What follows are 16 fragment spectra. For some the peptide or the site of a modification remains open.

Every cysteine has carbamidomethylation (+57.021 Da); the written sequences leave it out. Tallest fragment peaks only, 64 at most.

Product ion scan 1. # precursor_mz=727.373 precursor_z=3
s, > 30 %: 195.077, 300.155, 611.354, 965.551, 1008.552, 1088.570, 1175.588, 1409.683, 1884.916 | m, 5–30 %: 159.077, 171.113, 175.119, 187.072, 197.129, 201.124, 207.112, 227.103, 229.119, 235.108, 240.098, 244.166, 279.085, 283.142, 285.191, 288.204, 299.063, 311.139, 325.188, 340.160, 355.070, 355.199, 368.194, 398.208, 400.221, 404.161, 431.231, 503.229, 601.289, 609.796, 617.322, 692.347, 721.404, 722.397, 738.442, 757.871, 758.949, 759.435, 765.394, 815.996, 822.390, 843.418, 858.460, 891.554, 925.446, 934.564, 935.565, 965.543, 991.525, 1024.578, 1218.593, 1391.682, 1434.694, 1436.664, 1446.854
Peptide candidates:
1) GEILGGM(+15.99)AAVEQPEK(+43.01)PAAQPK - 35%
Fragment ions:
* 159.077 = a2
* 187.072 = b2
* 244.166 = y2
* 300.155 = b3
* 355.199 = y3-NH3
* 368.194 = int(PAAQ)
* 611.354 = y6
* 991.525 = y9-NH3
* 1008.552 = y9

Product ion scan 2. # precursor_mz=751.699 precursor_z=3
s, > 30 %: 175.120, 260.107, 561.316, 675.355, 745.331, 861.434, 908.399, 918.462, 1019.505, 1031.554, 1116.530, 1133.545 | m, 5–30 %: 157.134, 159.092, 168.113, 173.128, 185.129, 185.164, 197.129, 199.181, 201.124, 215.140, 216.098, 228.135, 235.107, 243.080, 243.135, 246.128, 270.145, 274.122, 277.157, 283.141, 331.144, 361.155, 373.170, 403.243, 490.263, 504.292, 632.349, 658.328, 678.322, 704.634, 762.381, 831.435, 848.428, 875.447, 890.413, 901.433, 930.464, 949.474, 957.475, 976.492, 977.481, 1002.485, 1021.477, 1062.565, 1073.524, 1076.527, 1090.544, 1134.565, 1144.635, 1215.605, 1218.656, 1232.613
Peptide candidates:
1) MQASGAQAYLVNTGWNGTGK(+43.01)R - 90%
Residues whose order the peaks leave open: M1-Q2, S4-A8, G19-K20
Fragment ions:
* 159.092 = imm. W
* 175.120 = y1
* 216.098 = int(NT)
* 235.107 = int(AY)
* 243.080 = b2-NH3
* 260.107 = b2
* 277.157 = int(YL)
* 331.144 = b3
* 403.243 = y3
* 504.292 = y4
* 561.316 = y5
* 658.328 = y6-NH3
* 675.355 = y6
* 745.331 = b8
* 861.434 = y7
* 901.433 = y8-NH3
* 908.399 = b9
* 918.462 = y8
* 1002.485 = y9-NH3
* 1019.505 = y9
* 1021.477 = b10
* 1116.530 = y10-NH3
* 1133.545 = y10
* 1215.605 = y11-NH3
* 1232.613 = y11

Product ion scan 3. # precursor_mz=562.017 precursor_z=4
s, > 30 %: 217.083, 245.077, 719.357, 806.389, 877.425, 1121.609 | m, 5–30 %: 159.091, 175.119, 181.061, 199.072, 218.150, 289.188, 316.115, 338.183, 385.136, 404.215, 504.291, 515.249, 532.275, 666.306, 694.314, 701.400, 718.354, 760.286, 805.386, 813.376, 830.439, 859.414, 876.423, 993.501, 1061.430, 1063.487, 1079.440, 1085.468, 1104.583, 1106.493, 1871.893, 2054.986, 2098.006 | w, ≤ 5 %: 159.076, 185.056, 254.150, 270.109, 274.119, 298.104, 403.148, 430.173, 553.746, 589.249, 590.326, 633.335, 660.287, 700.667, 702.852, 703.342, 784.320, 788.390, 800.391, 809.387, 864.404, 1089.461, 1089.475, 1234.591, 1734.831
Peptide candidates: no confident match

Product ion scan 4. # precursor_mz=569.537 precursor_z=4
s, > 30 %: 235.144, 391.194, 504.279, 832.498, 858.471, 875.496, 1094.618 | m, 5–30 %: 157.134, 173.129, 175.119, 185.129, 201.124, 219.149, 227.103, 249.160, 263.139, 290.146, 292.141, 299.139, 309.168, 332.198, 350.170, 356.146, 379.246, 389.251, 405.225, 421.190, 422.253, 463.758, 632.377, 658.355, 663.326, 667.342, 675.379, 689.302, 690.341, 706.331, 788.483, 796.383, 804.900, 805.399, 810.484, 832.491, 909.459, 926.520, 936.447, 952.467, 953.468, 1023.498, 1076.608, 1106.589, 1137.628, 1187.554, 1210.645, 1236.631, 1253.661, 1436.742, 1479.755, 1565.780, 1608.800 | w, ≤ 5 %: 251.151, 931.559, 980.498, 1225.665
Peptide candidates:
1) K(+43.01)HLPEAIHHFPEEYITDR - 45%
2) (+43.01)-KHLPEAIHHFPEEYITDR - 45%
Positional isomers that this scan does not fully resolve.
Fragment ions (first sequence):
* 175.119 = y1
* 251.151 = b4-H2O 2+
* 290.146 = y2
* 292.141 = b2-NH3
* 309.168 = b2
* 356.146 = int(PEE)
* 391.194 = y3
* 405.225 = b3-NH3
* 422.253 = b3
* 504.279 = y4
* 667.342 = y5
* 796.383 = y6
* 804.900 = b13 2+
* 805.399 = y13-H2O 2+
* 1106.589 = b9
* 1225.665 = a10
* 1236.631 = b10-NH3
* 1253.661 = b10
* 1479.755 = b12
* 1608.800 = b13

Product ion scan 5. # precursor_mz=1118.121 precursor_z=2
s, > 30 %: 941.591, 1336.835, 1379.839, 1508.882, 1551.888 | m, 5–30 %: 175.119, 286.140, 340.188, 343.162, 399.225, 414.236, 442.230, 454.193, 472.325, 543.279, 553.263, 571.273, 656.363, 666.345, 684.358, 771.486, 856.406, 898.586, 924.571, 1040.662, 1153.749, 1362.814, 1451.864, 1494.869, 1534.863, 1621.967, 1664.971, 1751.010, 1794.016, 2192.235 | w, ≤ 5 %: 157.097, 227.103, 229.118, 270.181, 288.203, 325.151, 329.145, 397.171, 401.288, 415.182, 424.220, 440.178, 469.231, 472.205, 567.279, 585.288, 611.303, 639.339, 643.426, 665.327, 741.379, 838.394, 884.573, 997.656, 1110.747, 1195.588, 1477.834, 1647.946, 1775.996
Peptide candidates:
1) GDLGVEIGDPELVGIQK(+43.01)ALIR - 90%
Residues whose order the peaks leave open: G1-L3, P10-E11
Fragment ions:
* 157.097 = int(GV)
* 175.119 = y1
* 227.103 = int(PE)
* 229.118 = int(DL)
* 270.181 = int(LGV)
* 286.140 = b3
* 288.203 = y2
* 325.151 = b4-H2O
* 340.188 = int(PEL)
* 343.162 = b4
* 399.225 = int(LGVE)
* 401.288 = y3
* 414.236 = a5
* 415.182 = int(EIGD)
* 424.220 = b5-H2O
* 442.230 = b5
* 472.325 = y4
* 543.279 = a6
* 553.263 = b6-H2O
* 571.273 = b6
* 643.426 = y5
* 656.363 = a7
* 666.345 = b7-H2O
* 684.358 = b7
* 741.379 = b8
* 771.486 = y6
* 838.394 = b9-H2O
* 856.406 = b9
* 884.573 = y7
* 924.571 = y8-NH3
* 941.591 = y8
* 1040.662 = y9
* 1153.749 = y10
* 1195.588 = b12
* 1362.814 = y12-NH3
* 1379.839 = y12
* 1477.834 = y13-NH3
* 1494.869 = y13
* 1534.863 = y14-NH3
* 1551.888 = y14
* 1647.946 = y15-NH3
* 1664.971 = y15
* 1775.996 = y16-H2O
* 1794.016 = y16

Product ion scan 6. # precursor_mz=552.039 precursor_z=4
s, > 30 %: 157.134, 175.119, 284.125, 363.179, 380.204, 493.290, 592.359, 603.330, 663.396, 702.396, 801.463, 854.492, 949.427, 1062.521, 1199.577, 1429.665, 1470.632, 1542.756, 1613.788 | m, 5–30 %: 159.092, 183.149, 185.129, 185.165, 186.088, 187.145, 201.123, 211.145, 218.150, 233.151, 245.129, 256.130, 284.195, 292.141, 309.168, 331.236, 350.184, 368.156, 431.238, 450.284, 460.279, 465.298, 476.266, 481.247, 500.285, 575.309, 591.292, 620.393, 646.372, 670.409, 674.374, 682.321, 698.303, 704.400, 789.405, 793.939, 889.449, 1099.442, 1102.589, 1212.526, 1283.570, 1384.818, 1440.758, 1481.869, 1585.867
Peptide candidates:
1) K(+43.01)HAIVAITEHICDVDELAK - 70%
2) (+43.01)-KHAIVAITEHICDVDELAK - 20%
Positional isomers that this scan does not fully resolve.
Fragment ions (first sequence):
* 157.134 = int(AI-CO)
* 185.129 = int(AI)
* 201.123 = y2-NH3
* 218.150 = y2
* 292.141 = b2-NH3
* 309.168 = b2
* 331.236 = y3
* 363.179 = b3-NH3
* 368.156 = int(TEH)
* 380.204 = b3
* 460.279 = y4
* 465.298 = a4
* 476.266 = b4-NH3
* 493.290 = b4
* 575.309 = y5
* 591.292 = y10-H2O 2+
* 592.359 = b5
* 646.372 = b6-NH3
* 663.396 = b6
* 674.374 = y6
* 789.405 = y7
* 949.427 = y8
* 1062.521 = y9
* 1199.577 = y10
* 1429.665 = y12
* 1542.756 = y13
* 1613.788 = y14

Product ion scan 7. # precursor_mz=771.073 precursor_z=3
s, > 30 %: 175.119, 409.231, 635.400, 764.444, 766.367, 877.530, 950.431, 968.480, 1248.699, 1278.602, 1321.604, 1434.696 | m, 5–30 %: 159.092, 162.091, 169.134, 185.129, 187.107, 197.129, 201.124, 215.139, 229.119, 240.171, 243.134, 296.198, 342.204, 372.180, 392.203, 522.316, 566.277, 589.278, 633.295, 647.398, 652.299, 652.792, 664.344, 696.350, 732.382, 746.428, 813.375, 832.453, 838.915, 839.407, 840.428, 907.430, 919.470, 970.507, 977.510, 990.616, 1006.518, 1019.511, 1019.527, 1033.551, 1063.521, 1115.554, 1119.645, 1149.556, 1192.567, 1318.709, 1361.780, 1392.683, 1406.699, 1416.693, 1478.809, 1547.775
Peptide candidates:
1) (+43.01)-TTDTHTLHIEEILELLPHR - 90%
Residues whose order the peaks leave open: T1-T2, D3-L7, P17-H18
Fragment ions:
* 175.119 = y1
* 197.129 = int(TL-H2O)
* 215.139 = int(TL)
* 243.134 = int(IE)
* 372.180 = int(IEE)
* 392.203 = y3-NH3
* 409.231 = y3
* 522.316 = y4
* 635.400 = y5
* 652.299 = b11-H2O 2+
* 746.428 = y6-H2O
* 764.444 = y6
* 813.375 = b7
* 838.915 = b14 2+
* 877.530 = y7
* 950.431 = b8
* 990.616 = y8
* 1033.551 = y17 2+
* 1063.521 = b9
* 1119.645 = y9
* 1192.567 = b10
* 1248.699 = y10
* 1321.604 = b11
* 1361.780 = y11
* 1406.699 = a12
* 1434.696 = b12
* 1547.775 = b13

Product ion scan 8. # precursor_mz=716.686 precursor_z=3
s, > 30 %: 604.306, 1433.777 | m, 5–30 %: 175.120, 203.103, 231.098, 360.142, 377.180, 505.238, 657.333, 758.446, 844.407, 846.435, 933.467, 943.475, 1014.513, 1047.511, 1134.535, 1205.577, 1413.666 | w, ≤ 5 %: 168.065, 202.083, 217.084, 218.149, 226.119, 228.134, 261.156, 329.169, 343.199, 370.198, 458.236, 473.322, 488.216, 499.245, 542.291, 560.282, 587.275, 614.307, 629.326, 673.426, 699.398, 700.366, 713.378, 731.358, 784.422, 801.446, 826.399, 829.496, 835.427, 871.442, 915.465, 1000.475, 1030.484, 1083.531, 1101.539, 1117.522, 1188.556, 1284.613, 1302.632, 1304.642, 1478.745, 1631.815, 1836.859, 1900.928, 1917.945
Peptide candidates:
1) TEELNKEVASNSELVQSS(+27.99)R - 45%
2) TEELNKEVASNSELVQS(+27.99)SR - 45%
Positional isomers that this scan does not fully resolve.
Fragment ions (first sequence):
* 175.120 = y1
* 202.083 = int(SN)
* 203.103 = a2
* 217.084 = int(SE)
* 228.134 = int(LN)
* 231.098 = b2
* 360.142 = b3
* 377.180 = y3
* 458.236 = y8-H2O 2+
* 488.216 = y4-NH3
* 499.245 = b9-NH3 2+
* 505.238 = y4
* 587.275 = b5
* 604.306 = y5
* 700.366 = y6-NH3
* 826.399 = b7-H2O
* 844.407 = b7
* 846.435 = y7
* 915.465 = y8-H2O
* 933.467 = y8
* 943.475 = b8
* 1014.513 = b9
* 1030.484 = y9-NH3
* 1047.511 = y9
* 1083.531 = b10-H2O
* 1101.539 = b10
* 1117.522 = y10-NH3
* 1134.535 = y10
* 1188.556 = y11-NH3
* 1205.577 = y11
* 1284.613 = b12-H2O
* 1302.632 = b12
* 1304.642 = y12
* 1413.666 = b13-H2O
* 1900.928 = y17-NH3
* 1917.945 = y17

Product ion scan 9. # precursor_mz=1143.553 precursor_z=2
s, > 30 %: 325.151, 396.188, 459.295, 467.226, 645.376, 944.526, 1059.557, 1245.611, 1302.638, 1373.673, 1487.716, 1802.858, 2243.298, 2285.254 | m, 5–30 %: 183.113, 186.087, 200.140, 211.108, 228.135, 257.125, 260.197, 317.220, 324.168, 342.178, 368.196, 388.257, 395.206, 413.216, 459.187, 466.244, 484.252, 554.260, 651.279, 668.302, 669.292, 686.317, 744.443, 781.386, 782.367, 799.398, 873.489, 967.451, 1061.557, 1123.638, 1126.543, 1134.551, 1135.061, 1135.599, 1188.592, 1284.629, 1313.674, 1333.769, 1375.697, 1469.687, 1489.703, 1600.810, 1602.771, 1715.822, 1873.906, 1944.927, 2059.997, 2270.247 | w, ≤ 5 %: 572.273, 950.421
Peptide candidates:
1) QVNAASDLNAGGEN(+0.98)AEVWAAGLK - 99%
Residues whose order the peaks leave open: Q1-V2, L22-K23
Fragment ions:
* 186.087 = int(NA)
* 200.140 = a2
* 211.108 = b2-NH3
* 228.135 = b2
* 257.125 = int(NAA)
* 260.197 = y2
* 317.220 = y3
* 324.168 = b3-H2O
* 325.151 = b3-NH3
* 342.178 = b3
* 388.257 = y4
* 395.206 = b4-H2O
* 396.188 = b4-NH3
* 413.216 = b4
* 459.295 = y5
* 466.244 = b5-H2O
* 467.226 = b5-NH3
* 484.252 = b5
* 554.260 = b6-NH3
* 645.376 = y6
* 668.302 = b7-H2O
* 669.292 = b7-NH3
* 686.317 = b7
* 744.443 = y7
* 781.386 = b8-H2O
* 782.367 = b8-NH3
* 799.398 = b8
* 873.489 = y8
* 944.526 = y9
* 967.451 = b10-NH3
* 1059.557 = y10
* 1134.551 = prec-H2O 2+
* 1135.061 = prec-H2O 2+ 13C
* 1188.592 = y11
* 1245.611 = y12
* 1284.629 = y13-H2O
* 1302.638 = y13
* 1373.673 = y14
* 1487.716 = y15
* 1600.810 = y16
* 1715.822 = y17
* 1802.858 = y18
* 1873.906 = y19
* 1944.927 = y20

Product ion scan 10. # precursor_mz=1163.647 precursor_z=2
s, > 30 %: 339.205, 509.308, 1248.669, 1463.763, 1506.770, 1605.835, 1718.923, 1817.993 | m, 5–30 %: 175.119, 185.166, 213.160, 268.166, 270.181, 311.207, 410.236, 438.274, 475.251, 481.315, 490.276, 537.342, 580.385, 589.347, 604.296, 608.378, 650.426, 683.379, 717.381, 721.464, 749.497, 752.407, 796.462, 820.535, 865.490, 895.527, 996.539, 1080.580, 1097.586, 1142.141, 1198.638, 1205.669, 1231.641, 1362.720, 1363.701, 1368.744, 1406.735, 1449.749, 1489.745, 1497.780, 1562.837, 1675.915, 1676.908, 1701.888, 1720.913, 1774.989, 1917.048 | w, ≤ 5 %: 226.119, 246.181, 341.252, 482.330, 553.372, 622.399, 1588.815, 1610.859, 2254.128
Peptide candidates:
1) APGLAVVLVGSNPASQIYVGSK(+43.01)R - 90%
Residues whose order the peaks leave open: A1-G3, P13-A14, S15-Q16, G20-K22
Fragment ions:
* 175.119 = y1
* 185.166 = int(VL-CO)
* 213.160 = int(VL)
* 226.119 = b3
* 268.166 = int(PGL)
* 270.181 = int(AVV)
* 311.207 = a4
* 339.205 = b4
* 410.236 = b5
* 438.274 = int(PGLAV)
* 481.315 = a6
* 490.276 = y4
* 509.308 = b6
* 537.342 = int(PGLAVV)
* 580.385 = a7
* 589.347 = y5
* 608.378 = b7
* 721.464 = b8
* 752.407 = y6
* 820.535 = b9
* 865.490 = y7
* 1080.580 = y9
* 1231.641 = y11-NH3
* 1248.669 = y11
* 1362.720 = y12
* 1449.749 = y13
* 1489.745 = y14-NH3
* 1506.770 = y14
* 1588.815 = y15-NH3
* 1605.835 = y15
* 1701.888 = y16-NH3
* 1718.923 = y16
* 1720.913 = b18-NH3
* 1817.993 = y17
* 1917.048 = y18

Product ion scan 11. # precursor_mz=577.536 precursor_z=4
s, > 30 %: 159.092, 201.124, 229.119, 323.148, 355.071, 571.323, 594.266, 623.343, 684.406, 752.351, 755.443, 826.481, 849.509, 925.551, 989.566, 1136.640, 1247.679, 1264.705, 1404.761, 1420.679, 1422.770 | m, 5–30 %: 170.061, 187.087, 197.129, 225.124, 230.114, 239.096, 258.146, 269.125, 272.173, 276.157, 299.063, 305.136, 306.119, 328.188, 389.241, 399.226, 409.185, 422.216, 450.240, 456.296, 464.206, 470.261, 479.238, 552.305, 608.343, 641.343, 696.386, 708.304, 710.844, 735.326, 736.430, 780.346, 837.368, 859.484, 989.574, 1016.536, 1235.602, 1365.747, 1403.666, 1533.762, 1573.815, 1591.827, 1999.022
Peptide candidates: no peptide assigned

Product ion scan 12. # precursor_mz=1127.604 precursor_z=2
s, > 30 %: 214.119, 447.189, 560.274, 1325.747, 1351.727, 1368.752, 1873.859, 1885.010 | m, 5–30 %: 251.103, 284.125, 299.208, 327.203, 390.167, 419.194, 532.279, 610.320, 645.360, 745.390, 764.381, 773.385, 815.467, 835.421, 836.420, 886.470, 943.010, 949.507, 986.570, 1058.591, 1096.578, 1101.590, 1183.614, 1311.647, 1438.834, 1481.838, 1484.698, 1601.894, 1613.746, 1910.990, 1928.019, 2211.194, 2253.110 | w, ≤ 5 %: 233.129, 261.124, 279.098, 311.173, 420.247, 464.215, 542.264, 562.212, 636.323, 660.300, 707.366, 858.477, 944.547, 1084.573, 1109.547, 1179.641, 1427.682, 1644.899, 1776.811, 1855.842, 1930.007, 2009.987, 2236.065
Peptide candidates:
1) GGVIPGEYIPAVDK(+43.01)GIQEQLK - 40%
Fragment ions:
* 214.119 = b3
* 284.125 = int(PGE)
* 299.208 = a4
* 327.203 = b4
* 447.189 = int(PGEY)
* 560.274 = int(PGEYI)
* 610.320 = b7
* 645.360 = y5
* 745.390 = a8
* 773.385 = b8
* 815.467 = y7
* 858.477 = a9
* 886.470 = b9
* 986.570 = y8
* 1084.573 = y9-NH3
* 1101.590 = y9
* 1351.727 = y12-NH3
* 1368.752 = y12
* 1481.838 = y13
* 1644.899 = y14
* 1910.990 = y17-NH3
* 1928.019 = y17

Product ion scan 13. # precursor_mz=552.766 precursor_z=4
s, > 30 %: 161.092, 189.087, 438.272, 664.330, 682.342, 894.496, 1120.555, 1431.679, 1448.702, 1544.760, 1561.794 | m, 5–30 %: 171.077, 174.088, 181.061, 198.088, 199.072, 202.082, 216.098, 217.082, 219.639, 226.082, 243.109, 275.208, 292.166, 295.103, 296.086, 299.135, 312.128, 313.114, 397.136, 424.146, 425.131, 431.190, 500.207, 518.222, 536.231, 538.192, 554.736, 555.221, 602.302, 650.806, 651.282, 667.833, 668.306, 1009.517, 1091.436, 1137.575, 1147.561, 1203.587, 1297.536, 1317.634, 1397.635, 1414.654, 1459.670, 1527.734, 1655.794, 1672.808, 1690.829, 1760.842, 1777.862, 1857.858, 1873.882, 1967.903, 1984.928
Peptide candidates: not identified

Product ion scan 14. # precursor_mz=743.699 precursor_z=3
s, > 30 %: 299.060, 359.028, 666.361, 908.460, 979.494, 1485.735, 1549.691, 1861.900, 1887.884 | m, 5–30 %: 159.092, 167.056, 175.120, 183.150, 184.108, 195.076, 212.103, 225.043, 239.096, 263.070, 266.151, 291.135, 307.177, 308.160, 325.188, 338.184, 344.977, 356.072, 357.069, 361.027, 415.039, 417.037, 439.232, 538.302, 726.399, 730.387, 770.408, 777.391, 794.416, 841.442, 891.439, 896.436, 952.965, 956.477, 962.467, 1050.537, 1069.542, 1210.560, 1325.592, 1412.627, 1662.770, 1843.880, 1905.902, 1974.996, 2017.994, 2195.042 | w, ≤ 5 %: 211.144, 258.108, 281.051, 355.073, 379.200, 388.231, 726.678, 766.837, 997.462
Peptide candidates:
1) NPIAK(+43.01)IHSDCAANQQVTYR - 90%
Residues whose order the peaks leave open: N1-P2, A4-K5
Fragment ions:
* 175.120 = y1
* 183.150 = int(PI-CO)
* 184.108 = a2
* 195.076 = b2-NH3
* 211.144 = int(PI)
* 212.103 = b2
* 307.177 = b3-H2O
* 308.160 = b3-NH3
* 325.188 = b3
* 338.184 = y2
* 379.200 = b4-NH3
* 439.232 = y3
* 538.302 = y4
* 666.361 = y5
* 766.837 = y13-NH3 2+
* 777.391 = y6-NH3
* 794.416 = y6
* 891.439 = y7-NH3
* 908.460 = y7
* 952.965 = y16 2+
* 962.467 = y8-NH3
* 979.494 = y8
* 1050.537 = y9
* 1210.560 = y10
* 1325.592 = y11
* 1412.627 = y12
* 1549.691 = y13
* 1662.770 = y14
* 1887.884 = y16-NH3
* 2017.994 = y17

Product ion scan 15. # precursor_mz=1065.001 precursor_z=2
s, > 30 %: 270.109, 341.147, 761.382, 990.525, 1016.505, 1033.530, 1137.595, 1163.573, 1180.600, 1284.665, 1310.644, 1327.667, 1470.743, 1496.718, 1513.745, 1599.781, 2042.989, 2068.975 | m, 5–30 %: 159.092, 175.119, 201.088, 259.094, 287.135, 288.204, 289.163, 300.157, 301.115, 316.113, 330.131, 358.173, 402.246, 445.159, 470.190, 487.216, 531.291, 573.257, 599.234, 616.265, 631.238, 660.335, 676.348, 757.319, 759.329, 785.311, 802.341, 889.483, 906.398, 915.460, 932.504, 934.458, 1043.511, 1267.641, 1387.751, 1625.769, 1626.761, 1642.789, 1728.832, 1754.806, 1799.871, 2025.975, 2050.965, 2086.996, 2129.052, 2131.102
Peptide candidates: none found

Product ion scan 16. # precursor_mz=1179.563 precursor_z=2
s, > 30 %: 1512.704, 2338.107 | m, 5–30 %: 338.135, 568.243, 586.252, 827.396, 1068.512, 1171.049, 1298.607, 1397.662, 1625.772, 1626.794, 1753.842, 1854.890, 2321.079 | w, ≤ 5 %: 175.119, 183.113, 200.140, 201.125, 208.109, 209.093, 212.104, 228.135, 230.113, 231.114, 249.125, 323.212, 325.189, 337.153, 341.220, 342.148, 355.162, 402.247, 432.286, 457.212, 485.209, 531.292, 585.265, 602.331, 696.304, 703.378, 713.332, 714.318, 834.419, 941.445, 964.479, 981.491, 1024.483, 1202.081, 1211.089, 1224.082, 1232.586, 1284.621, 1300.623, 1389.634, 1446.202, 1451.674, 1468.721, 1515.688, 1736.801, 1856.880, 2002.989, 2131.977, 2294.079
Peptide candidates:
1) QPEFTQIDVETSFMTAEQVR selected as M+2 - 99%
Residues whose order the peaks leave open: Q1-E3, E10-T11, Q18-V19
Fragment ions:
* 175.119 = y1
* 200.140 = int(QV-CO)
* 208.109 = b2-H2O
* 209.093 = b2-NH3
* 212.104 = int(TQ-H2O)
* 228.135 = int(QV)
* 230.113 = int(TQ)
* 231.114 = int(FT-H2O)
* 249.125 = int(FT)
* 337.153 = b3-H2O
* 338.135 = b3-NH3
* 355.162 = b3
* 402.247 = y3
* 485.209 = b4-NH3
* 531.292 = y4
* 585.265 = b5-H2O
* 586.252 = b5-NH3
* 602.331 = y5
* 703.378 = y6
* 713.332 = b6-H2O
* 714.318 = b6-NH3
* 827.396 = b7-NH3
* 834.419 = y7
* 941.445 = b8-H2O
* 981.491 = y8
* 1068.512 = y9
* 1298.607 = y11
* 1397.662 = y12
* 1512.704 = y13
* 1625.772 = y14
* 1736.801 = b15-H2O
* 1753.842 = y15
* 1854.890 = y16

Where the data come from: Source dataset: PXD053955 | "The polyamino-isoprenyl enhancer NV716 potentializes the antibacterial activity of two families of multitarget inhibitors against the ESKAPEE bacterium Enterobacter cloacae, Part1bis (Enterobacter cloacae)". Sample source (organism): Enterobacter cloacae. The digestion used trypsin. MS/MS acquired on Q Exactive Plus. Peaks come from MaxQuant's processed lists, in which most multiply charged fragments are given as 1+.